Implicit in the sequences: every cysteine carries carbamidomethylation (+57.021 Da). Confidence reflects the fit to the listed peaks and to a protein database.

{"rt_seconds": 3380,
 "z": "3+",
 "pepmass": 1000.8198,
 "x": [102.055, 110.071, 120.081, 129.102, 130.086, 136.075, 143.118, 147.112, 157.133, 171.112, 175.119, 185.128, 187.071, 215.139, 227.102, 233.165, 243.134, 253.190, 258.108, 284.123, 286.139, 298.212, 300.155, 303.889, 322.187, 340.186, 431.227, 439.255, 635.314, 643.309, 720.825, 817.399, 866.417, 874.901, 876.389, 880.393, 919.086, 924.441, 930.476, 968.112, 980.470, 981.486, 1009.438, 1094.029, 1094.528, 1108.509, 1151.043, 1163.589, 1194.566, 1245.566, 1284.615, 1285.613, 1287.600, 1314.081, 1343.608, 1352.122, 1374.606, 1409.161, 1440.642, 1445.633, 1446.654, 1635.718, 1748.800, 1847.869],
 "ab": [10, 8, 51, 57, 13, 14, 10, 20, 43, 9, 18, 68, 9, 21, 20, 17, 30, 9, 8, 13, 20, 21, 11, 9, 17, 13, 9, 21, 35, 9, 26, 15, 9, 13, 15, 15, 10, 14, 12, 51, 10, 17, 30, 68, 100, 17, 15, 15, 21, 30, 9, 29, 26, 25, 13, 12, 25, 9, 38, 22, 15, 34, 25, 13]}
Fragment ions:
y18²⁺ isotope: 1094.528
y18²⁺: 1094.029
b2: 185.128
imm(F): 120.081
a2: 157.133
y5: 635.314
y13: 1635.718
y8: 1009.438
y10: 1245.566
int. LE: 243.134
y22²⁺: 1287.600
y11: 1374.606
y14: 1748.800
y12: 1445.633
y20²⁺: 1194.566
b3: 298.212
int. LE-CO: 215.139
int. PEIV: 439.255
int. PE: 227.102
y1: 175.119
y9: 1108.509
y2: 322.187
y19²⁺: 1151.043
y7: 880.393
y15²⁺: 924.441
int. PEI: 340.186
y23-NH3²⁺: 1343.608
y14²⁺: 874.901
y15: 1847.869
y23²⁺: 1352.122
int. LEG: 300.155
imm(E): 102.055
int. EG: 187.071
imm(H): 110.071
Rank 1: ALLEGESNPEIVIW(+3.99)AEHVENMPSEFR, 0.90
Mods: oxidation to kynurenine on W14; Chemical formula: C132H202N34O44S; Share of listed intensity explained: 63%; Cleavages seen: 18 of 25; Source protein: Synemin (SYNM, O15061); Species: Homo sapiens

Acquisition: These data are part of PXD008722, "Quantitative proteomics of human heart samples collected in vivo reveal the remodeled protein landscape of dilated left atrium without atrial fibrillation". The sample was prepared from Homo sapiens. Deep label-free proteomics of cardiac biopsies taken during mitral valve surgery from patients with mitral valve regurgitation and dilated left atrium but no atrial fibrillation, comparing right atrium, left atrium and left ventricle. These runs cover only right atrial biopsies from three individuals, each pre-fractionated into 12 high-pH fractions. Protease: trypsin. Setup: Q Exactive, HCD.